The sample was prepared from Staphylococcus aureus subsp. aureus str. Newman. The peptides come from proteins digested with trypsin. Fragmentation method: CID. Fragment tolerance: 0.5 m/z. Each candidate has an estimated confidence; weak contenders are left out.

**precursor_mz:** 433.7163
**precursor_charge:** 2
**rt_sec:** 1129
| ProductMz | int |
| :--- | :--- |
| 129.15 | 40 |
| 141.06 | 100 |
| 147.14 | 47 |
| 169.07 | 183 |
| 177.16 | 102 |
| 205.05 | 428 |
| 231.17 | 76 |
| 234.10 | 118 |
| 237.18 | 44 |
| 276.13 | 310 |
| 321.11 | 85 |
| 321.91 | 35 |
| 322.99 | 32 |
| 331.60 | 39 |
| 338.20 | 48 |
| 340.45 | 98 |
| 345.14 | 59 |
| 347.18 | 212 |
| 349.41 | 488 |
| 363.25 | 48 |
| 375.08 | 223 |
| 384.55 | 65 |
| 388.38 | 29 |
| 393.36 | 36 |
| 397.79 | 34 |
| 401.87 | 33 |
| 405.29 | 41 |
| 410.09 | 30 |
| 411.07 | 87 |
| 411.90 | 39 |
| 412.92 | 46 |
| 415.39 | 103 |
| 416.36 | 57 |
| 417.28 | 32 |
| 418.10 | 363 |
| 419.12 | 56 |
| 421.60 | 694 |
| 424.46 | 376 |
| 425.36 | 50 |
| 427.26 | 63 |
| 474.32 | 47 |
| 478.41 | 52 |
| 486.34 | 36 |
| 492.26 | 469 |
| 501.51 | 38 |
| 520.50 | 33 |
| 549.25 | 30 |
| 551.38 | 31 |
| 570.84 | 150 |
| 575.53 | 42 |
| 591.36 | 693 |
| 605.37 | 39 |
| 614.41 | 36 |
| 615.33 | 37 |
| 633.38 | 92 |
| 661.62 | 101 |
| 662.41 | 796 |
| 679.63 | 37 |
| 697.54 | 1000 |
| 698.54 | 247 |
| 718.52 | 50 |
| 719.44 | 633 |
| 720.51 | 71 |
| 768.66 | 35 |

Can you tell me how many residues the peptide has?
Its length is 8 residues.

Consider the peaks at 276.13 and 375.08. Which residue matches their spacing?
It works out to 98.95, which fits valine (V) (residue mass 99.07).

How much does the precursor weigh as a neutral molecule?
Taking the proton mass 1.00728 off the m/z and then multiplying by 2 gives 865.418 Da.

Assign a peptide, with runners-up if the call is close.
FGAVEESK - almost certain

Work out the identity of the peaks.
147.14 -> y1; 234.10 -> y2; 363.25 -> y3; 492.26 -> y4; 591.36 -> y5; 662.41 -> y6; 719.44 -> y7; 205.05 -> b2; 276.13 -> b3; 375.08 -> b4; 633.38 -> b6; 129.15 -> y1-H2O; 345.14 -> y3-H2O; 474.32 -> y4-H2O; 486.34 -> b5-H2O; 615.33 -> b6-H2O; 177.16 -> a2; 347.18 -> a4; 424.46 -> precursor-H2O++